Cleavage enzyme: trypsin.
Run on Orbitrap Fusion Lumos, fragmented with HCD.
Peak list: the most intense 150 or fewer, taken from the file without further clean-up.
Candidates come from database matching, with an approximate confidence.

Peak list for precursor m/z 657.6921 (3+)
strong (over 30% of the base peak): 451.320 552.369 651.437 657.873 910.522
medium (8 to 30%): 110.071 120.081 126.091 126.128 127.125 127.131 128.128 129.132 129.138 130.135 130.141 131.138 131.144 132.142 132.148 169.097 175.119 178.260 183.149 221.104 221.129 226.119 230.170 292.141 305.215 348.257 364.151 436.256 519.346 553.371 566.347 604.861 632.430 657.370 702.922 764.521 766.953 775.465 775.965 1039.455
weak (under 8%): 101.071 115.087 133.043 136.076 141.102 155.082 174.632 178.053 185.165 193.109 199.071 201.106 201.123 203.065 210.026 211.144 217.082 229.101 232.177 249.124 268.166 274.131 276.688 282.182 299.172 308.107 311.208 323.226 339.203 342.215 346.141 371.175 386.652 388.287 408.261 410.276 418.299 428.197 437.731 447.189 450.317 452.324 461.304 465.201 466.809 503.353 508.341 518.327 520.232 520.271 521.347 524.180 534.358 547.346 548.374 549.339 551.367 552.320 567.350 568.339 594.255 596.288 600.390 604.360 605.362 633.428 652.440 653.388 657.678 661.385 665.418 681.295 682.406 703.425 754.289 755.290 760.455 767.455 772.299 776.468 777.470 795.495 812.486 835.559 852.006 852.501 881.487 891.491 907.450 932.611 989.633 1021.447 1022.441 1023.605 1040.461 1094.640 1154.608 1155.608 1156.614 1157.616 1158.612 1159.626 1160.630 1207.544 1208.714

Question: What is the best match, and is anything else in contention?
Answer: TFDTFC(+57.02)PLGPALVTK(+304.21) (0.99)

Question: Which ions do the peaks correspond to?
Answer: 120.081 -> imm F, 126.128 -> tag reporter, 127.125 -> tag reporter, 127.131 -> tag reporter, 128.128 -> tag reporter, 129.132 -> tag reporter, 129.138 -> tag reporter, 130.135 -> tag reporter, 130.141 -> tag reporter, 131.138 -> tag reporter, 131.144 -> tag reporter, 132.142 -> tag reporter, 132.148 -> tag reporter, 133.043 -> imm C(cam), 221.129 -> a_2, 226.119 -> int. GPA, 249.124 -> b_2, 268.166 -> int. PLG, 276.688 -> y_2^2, 282.182 -> int. PAL, 305.215 -> intact tag, 339.203 -> int. LGPA, 346.141 -> b_3-H2O, 364.151 -> b_3, 371.175 -> int. C(+57.02)PL, 428.197 -> int. C(+57.02)PLG, 436.256 -> int. PLGPA, 447.189 -> b_4-H2O, 451.320 -> y_1, 452.324 -> y_1+i, 465.201 -> b_4, 466.809 -> y_6^2, 524.180 -> int. DTFC(+57.02), 534.358 -> y_2-H2O, 549.339 -> int. PLGPAL, 552.369 -> y_2, 553.371 -> y_2+i, 594.255 -> b_5-H2O, 600.390 -> y_9^2, 633.428 -> y_3-H2O, 651.437 -> y_3, 652.440 -> y_3+i, 754.289 -> b_6-H2O, 755.290 -> b_6-H2O+i, 764.521 -> y_4, 772.299 -> b_6, 835.559 -> y_5, 932.611 -> y_6, 989.633 -> y_7, 1021.447 -> b_9-H2O, 1039.455 -> b_9, 1040.461 -> b_9+i, 1207.544 -> b_11

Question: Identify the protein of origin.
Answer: Oxaloacetate tautomerase Fahd2a, mitochondrial (Fahd2a, Q3TC72), residues 209 to 223.

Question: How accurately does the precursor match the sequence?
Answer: The calculated m/z equals 657.6909; accordingly, the error equals +1.9 ppm.

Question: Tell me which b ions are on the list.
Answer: b2, b3, b4, b6, b9 and b11.